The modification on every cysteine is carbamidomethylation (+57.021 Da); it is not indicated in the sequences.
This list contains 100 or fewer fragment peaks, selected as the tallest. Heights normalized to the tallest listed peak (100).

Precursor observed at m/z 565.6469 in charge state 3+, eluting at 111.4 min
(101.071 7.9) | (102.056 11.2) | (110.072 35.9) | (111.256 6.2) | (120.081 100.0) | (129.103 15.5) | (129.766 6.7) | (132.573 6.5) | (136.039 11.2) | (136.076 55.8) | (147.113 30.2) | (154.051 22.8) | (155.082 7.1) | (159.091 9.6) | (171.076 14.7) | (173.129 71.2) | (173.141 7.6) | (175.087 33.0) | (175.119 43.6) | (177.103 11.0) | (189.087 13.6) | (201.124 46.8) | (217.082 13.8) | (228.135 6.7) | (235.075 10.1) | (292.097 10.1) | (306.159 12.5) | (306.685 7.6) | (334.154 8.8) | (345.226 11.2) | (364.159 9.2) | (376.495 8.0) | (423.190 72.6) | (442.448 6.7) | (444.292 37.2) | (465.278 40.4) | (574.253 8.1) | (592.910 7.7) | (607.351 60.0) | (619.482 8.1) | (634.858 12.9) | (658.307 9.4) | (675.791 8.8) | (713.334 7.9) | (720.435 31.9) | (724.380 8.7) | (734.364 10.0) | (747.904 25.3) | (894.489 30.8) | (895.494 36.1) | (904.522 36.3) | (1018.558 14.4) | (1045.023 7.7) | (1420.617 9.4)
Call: LSPEHLNPSIYVGLR
Probability correct: 99%
Next best: none
PTMs: none
Chemical formula: C77H123N21O22
Calculated mass: 1693.9152 Da
Intensity explained: 44%
Measured neutral mass: 1693.919 Da
Order not shown by the fragments: L1-S2, P3-E4, H5-L6, P8-S9, G13-L14
Fragment matches:
- immonium E, 102.056
- immonium H, 110.072
- immonium Y, 136.076
- a2, 173.129
- y1, 175.119
- b2, 201.124
- internal LN, 228.135
- y3, 345.226
- internal PEH, 364.159
- y4, 444.292
- y5, 607.351
- y11 2+, 634.858
- y6, 720.435
- y13 2+, 747.904
- y8, 904.522
- y9, 1018.558

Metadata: Sample from Macaca mulatta. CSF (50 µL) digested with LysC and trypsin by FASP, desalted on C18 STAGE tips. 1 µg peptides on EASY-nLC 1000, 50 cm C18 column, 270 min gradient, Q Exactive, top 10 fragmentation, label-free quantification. Proteolysis: trypsin. The spectra come from Q Exactive, and fragmentation was by HCD.